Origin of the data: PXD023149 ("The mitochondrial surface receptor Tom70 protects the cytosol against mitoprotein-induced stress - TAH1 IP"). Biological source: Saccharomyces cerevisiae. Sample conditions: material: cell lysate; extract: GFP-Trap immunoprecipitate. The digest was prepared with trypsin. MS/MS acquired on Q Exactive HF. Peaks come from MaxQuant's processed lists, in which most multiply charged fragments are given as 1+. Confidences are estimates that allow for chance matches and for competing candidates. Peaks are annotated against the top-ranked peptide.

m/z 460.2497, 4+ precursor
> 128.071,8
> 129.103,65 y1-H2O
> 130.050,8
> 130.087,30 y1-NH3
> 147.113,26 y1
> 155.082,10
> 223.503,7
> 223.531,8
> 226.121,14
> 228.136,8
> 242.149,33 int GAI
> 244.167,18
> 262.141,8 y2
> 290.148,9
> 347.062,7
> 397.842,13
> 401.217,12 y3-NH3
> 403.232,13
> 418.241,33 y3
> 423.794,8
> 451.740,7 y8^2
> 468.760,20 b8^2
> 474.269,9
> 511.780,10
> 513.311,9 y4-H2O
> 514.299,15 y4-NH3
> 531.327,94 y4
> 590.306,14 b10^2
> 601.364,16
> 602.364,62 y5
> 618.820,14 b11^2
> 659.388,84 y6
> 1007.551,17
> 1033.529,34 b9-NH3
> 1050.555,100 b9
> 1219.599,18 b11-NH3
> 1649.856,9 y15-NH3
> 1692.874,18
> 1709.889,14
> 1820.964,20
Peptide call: (+43.01)-KNRPRPSGNEGAIRDK
Match confidence: 85%
Alternatives: other, probability 15%
Modifications: carbamylation on the N-terminus
Elemental formula: C74H128N30O25
Calculated monoisotopic mass: 1836.9667 Da
Matched intensity: 74%
Bonds covered: 8 of 15
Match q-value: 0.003
Species: Saccharomyces cerevisiae